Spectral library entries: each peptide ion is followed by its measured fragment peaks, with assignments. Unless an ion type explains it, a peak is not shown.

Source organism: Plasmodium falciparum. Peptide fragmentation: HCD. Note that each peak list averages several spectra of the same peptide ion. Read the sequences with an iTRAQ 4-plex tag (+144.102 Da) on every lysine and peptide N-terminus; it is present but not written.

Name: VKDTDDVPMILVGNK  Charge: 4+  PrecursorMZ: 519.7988
[
129.103 40 int(VG-CO)
145.109 190 cleaved tag
157.098 37 int(VG)
185.166 77 int(LV-CO)
201.107 124 int(PM-CO)
213.161 24 int(LV)
229.102 175 int(PM)
281.179 16 y4++
291.216 439 y1+
316.206 83 b3++
342.186 40 int(PMI)
388.233 63 y2-NH3+
405.260 181 y2+
424.244 92 b5++
445.255 55 y3-NH3+
462.282 733 y3+
472.754 87 b6-H2O++
481.759 999 b6++
522.288 70 b7-H2O++
531.293 674 b7++
544.325 17 y4-NH3+
561.352 276 y4+
579.820 408 b8++
631.407 38 b3+
645.341 65 b9++
674.437 62 y5+
847.482 33 b5+
962.509 167 b6+
1061.578 185 b7+
1289.672 24 b9+
]
P(correct): 99%

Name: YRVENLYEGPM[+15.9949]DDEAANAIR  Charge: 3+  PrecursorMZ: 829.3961
[
127.087 110 int(GP-CO)
136.076 999 Y immonium
145.108 129 cleaved tag
155.082 96 int(GP)
175.119 441 y1+
245.096 124 int(PM[+15.9949])
288.204 114 y2+
293.114 66 int(YE)
346.697 91 b4++
359.241 157 y3+
360.124 91 int(PM[+15.9949]D)
403.719 503 b5++
417.145 74 int(GPM[+15.9949]D)
446.263 604 b2-H2O+
460.261 750 b6++
464.276 87 b2+
473.284 224 y4+
475.150 80 int(PM[+15.9949]DD)
541.793 319 b7++
544.322 416 y5+
577.777 232 y11-CH4SO++
606.319 322 b8++
609.776 441 y11++
615.359 620 y6+
625.820 76 b9-H2O++
626.314 82 b9-NH3++
634.825 391 b9++
683.350 91 b10++
692.387 158 b4+
726.393 118 y7-H2O+
744.402 591 y7+
789.404 121 b5-NH3+
806.431 457 b5+
859.429 477 y8+
891.521 392 a6+
902.490 90 b6-NH3+
919.515 552 b6+
974.457 707 y9+
1054.585 221 a7+
1057.493 234 y10-CH4SO+
1082.580 298 b7+
1121.490 130 y10+
1154.547 163 y11-CH4SO+
1183.627 269 a8+
1211.610 485 b8+
1218.547 71 y11+
1240.650 65 a9+
1268.643 373 b9+
1275.567 148 y12+
1340.612 83 y13-CH4SO+
]
P(correct): 99%

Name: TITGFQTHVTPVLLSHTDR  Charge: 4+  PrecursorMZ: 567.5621
[
110.072 999 H immonium
145.109 220 cleaved tag
158.093 62 y1-NH3+
169.134 201 int(PV-CO)
173.129 64 int(VT-CO)
175.120 579 y1+
187.145 179 int(IT-CO)
197.129 166 int(PV)
199.109 61 int(TP)
201.124 87 int(VT)
209.141 109 int(HV-CO)
211.120 71 int(TH-CO)
215.140 64 int(IT)
218.162 93 a1+
225.099 191 int(SH)
237.135 97 int(HV)
239.115 152 int(TH)
246.158 183 b1+
255.625 100 y4-H2O++
264.631 259 y4++
290.148 70 y2+
298.177 113 int(VTP)
299.142 98 y5-H2O++
308.148 165 y5++
310.214 87 int(PVL)
338.184 124 int(THV)
359.243 106 b2+
364.690 55 y6++
391.195 333 y3+
460.292 67 b3+
499.303 68 b4-H2O+
506.773 122 b8-H2O++
515.778 410 b8++
517.314 242 b4+
519.291 57 y9++
528.255 304 y4+
565.313 256 b9++
597.277 86 y5-H2O+
606.831 265 b10-H2O++
615.287 695 y5+
615.837 514 b10++
636.388 84 a5+
664.376 188 b5+
713.898 140 b12++
728.372 308 y6+
792.443 132 b6+
841.457 164 y7+
875.479 113 b7-H2O+
893.490 119 b7+
1037.579 86 y9+
]
P(correct): 99%

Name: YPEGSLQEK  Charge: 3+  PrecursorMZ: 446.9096
[
101.071 175 Q immonium
102.055 63 E immonium
136.076 102 Y immonium
145.109 329 cleaved tag
173.129 78 int(SL-CO)
201.124 28 int(SL)
201.627 53 y2-H2O++
227.103 59 int(PE)
242.150 85 int(LQ)
265.656 252 y3-H2O++
266.147 102 y3-NH3++
274.661 89 y3++
284.125 102 int(PEG)
291.215 698 y1+
308.172 398 b1+
322.689 50 y4-NH3++
331.203 51 y4++
371.157 97 int(PEGS)
402.247 298 y2-H2O+
420.257 808 y2+
530.307 183 y3-H2O+
531.290 999 y3-NH3+
534.268 189 b3+
548.317 476 y3+
591.290 287 b4+
650.326 87 a5+
660.312 872 b5-H2O+
661.401 51 y4+
678.322 822 b5+
763.408 59 a6+
773.396 154 b6-H2O+
791.403 168 b6+
919.461 32 b7+
]
P(correct): 99%